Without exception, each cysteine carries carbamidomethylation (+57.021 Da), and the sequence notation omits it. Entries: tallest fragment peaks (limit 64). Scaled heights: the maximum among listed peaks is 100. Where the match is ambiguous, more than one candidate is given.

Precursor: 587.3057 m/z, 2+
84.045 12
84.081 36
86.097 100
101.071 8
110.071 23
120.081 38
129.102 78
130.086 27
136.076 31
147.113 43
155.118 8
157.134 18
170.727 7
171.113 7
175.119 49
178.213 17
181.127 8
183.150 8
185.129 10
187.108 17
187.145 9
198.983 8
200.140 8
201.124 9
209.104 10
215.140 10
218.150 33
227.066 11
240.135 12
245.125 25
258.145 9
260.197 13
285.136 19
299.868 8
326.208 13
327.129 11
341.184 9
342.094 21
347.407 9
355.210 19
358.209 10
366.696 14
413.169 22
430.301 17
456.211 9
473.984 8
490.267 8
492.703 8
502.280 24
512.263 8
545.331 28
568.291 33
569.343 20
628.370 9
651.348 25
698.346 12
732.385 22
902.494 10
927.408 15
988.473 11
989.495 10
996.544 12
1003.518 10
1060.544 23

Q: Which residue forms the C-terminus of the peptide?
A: Lysine, written K.

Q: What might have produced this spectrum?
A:
1. (+42.01)-ADNLLYSHAK 0.90

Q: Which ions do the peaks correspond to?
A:
* 147.113 = y1+
* 218.150 = y2+
* 355.210 = y3+
* 1060.544 = y9+
* 456.211 = b4+
* 129.102 = y1-H2O+
* 130.086 = y1-NH3+
* 200.140 = y2-H2O+
* 201.124 = y2-NH3+
* 84.081 = K-NH3 immonium
* 86.097 = L/I immonium
* 110.071 = H immonium
* 136.076 = Y immonium

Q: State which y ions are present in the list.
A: y1, y2, y3 and y9.

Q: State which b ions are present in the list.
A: b4.